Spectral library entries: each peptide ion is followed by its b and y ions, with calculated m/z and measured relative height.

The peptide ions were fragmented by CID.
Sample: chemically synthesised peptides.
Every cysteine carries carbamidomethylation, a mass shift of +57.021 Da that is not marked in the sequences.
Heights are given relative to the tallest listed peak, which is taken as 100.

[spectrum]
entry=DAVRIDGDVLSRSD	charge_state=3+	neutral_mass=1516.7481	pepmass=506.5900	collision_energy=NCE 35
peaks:
187.071/4 b2
221.077/4 y2
286.140/3 b3
289.151/29 y5 2+
335.680/2 b6 2+
338.685/9 y6 2+
364.190/1 b7 2+
377.178/11 y3
396.198/2 y7 2+
421.704/8 b8 2+
424.709/3 y8 2+
442.241/5 b4
464.210/85 y4
471.238/100 b9 2+
482.223/5 y9 2+
527.780/54 b10 2+
538.765/2 y10 2+
555.325/3 b5
571.296/16 b11 2+
577.294/83 y5
616.815/5 y11 2+
649.347/30 b12 2+
666.349/28 y12 2+
670.352/5 b6
676.362/3 y6
692.863/24 b13 2+
701.868/27 y13 2+
727.373/2 b7
842.400/29 b8
941.469/31 b9

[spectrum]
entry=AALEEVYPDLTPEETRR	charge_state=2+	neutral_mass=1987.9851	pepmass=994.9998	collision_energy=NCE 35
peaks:
385.208/11 b4
432.268/34 y3
501.272/85 y8 2+
514.251/30 b5
558.786/9 y9 2+
561.310/32 y4
607.312/55 y10 2+
613.319/85 b6
688.844/53 y11 2+
690.353/8 y5
738.378/100 y12 2+
776.383/94 b7
787.406/53 y6
802.899/94 y13 2+
867.421/26 y14 2+
873.435/4 b8
888.453/26 y7
907.944/6 b16 2+
923.963/34 y15 2+
959.481/26 y16 2+
1001.537/85 y8
1101.546/13 b10
1116.564/13 y9
1202.594/25 b11
1213.617/83 y10
1299.647/4 b12
1376.680/26 y11
1428.689/4 b13
1475.749/4 y12
1557.732/4 b14
1604.792/4 y13
1814.881/34 b16

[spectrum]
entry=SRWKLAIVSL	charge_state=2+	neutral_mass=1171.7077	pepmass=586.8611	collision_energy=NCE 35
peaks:
219.134/8 y2
244.140/6 b2
318.202/5 y3
371.722/5 b6 2+
372.255/3 y7 2+
428.264/22 b7 2+
430.220/4 b3
431.286/4 y4
465.295/12 y8 2+
477.798/40 b8 2+
502.324/14 y5
521.314/59 b9 2+
543.345/36 y9 2+
558.315/100 b4
615.408/2 y6
671.399/10 b5
742.436/13 b6
743.503/7 y7
855.520/24 b7
929.582/6 y8
954.588/11 b8
1041.620/6 b9

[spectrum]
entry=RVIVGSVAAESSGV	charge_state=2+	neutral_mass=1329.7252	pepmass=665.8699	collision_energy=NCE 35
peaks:
256.177/4 b2
262.140/8 y3
349.172/30 y4
356.229/2 b7 2+
369.261/31 b3
391.748/4 b8 2+
427.266/6 b9 2+
468.329/32 b4
478.214/29 y5
491.788/40 b10 2+
525.351/10 b5
535.304/29 b11 2+
549.251/88 y6
578.820/13 b12 2+
607.330/94 b13 2+
612.383/28 b6
620.289/55 y7
711.451/48 b7
719.357/14 y8
782.488/46 b8
806.389/2 y9
853.525/56 b9
863.411/25 y10
962.479/35 y11
982.568/100 b10
1069.600/24 b11
1075.563/3 y12
1156.632/4 b12
1213.654/4 b13

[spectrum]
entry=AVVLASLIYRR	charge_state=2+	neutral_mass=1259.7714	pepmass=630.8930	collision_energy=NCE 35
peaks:
270.181/68 b3
331.220/6 y2
360.729/6 y5 2+
383.265/23 b4
404.245/15 y6 2+
439.764/18 y7 2+
454.302/12 b5
494.283/25 y3
496.306/60 y8 2+
541.334/11 b6
545.840/95 y9 2+
595.374/12 y10 2+
607.367/35 y4
654.419/9 b7
720.452/17 y5
767.503/8 b8
807.484/38 y6
878.521/40 y7
930.566/3 b9
991.605/20 y8
1086.667/100 b10
1090.673/8 y9

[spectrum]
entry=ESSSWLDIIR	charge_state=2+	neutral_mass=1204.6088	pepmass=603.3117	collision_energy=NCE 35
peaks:
175.119/7 y1
217.082/2 b2
288.203/34 y2
391.146/2 b4
401.287/23 y3
408.242/3 y6 2+
451.758/3 y7 2+
495.274/5 y8 2+
516.314/82 y4
538.790/3 y9 2+
577.225/6 b5
629.398/100 y5
690.309/7 b6
805.336/4 b7
815.477/29 y6
902.509/9 y7
918.420/3 b8
989.541/10 y8
1031.504/6 b9

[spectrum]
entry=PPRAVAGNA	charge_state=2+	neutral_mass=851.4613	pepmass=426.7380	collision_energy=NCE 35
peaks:
195.113/1 b2
204.098/9 y2
261.119/9 y3
296.682/15 b6 2+
325.193/12 b7 2+
332.156/16 y4
351.214/7 b3
378.212/14 y8 2+
382.214/100 b8 2+
422.251/1 b4
502.262/6 y6
521.319/30 b5
592.357/28 b6
649.378/28 b7
658.363/4 y7
755.416/33 y8
763.421/6 b8